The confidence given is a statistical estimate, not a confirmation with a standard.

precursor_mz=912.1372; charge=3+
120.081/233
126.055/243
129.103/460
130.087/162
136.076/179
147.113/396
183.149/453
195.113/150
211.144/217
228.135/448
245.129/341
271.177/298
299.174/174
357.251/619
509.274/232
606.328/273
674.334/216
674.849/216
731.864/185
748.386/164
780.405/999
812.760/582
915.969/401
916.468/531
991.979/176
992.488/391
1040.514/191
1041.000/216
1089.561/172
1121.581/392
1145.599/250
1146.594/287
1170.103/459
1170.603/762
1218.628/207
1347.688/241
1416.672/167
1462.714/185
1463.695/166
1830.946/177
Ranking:
1) IGGAPPPSGGLPGTLN[Deamidated]SDEARDFGLPLK, 85%
2) other, 15%
PTMs: deamidation on N16
Molecular formula: C121H192N32O40
Theoretical neutral mass: 2733.3974 Da
Precursor error: -2.8 ppm
Share of listed intensity explained: 52%
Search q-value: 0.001
Neutral mass: 2733.390 Da
Order not fixed by the main ion series: I1-G3, P7-L11, P12-L15, S17-L25, P26-L27
Annotated peaks: imm F (120.081), y(1)-H2O (129.103), y(1)-NH3 (130.087), y(1) (147.113), b(3) (228.135), a(4) (271.177), b(4) (299.174), y(3) (357.251), internal PPSGGL (509.274), y(13)^2 (731.864), y(17)^2 (915.969), y(17)^2 isotope (916.468), y(22)^2 (1121.581), y(23)^2 (1170.103), y(23)^2 isotope (1170.603), y(24)^2 (1218.628), y(12) (1347.688), y(13) (1462.714), y(17) (1830.946)

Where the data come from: Digest: trypsin. Precursor fragmentation: HCD.